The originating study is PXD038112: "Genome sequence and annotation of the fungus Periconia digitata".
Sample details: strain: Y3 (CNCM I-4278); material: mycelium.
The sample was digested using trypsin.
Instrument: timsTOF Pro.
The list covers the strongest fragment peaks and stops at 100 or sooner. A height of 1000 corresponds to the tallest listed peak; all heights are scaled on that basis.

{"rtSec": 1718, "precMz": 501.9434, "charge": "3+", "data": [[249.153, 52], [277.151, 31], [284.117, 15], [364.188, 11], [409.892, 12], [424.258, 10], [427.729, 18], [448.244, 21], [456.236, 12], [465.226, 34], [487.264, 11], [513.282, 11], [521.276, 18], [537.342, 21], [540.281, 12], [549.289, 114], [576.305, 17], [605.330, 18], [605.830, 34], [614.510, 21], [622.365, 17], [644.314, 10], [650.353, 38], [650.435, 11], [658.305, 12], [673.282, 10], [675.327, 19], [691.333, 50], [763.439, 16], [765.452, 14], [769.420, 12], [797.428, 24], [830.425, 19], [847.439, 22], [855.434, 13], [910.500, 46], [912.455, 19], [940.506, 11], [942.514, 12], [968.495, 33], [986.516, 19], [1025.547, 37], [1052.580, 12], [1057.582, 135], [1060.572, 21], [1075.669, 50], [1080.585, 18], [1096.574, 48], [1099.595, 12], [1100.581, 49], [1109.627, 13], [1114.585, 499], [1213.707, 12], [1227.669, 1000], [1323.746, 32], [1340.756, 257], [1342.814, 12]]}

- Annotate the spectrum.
  249.153 -> a2 | 277.151 -> b2 | 409.892 -> y11³⁺ | 549.289 -> y10-NH3²⁺ | 605.330 -> y11-H2O²⁺ | 605.830 -> y11-NH3²⁺ | 691.333 -> y6 | 847.439 -> y7 | 942.514 -> y8-H2O | 1057.582 -> y9 | 1096.574 -> y10-H2O | 1114.585 -> y10 | 1227.669 -> y11 | 1340.756 -> y12

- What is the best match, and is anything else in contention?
  YLLGPIRPEFNGK (confidence 0.99)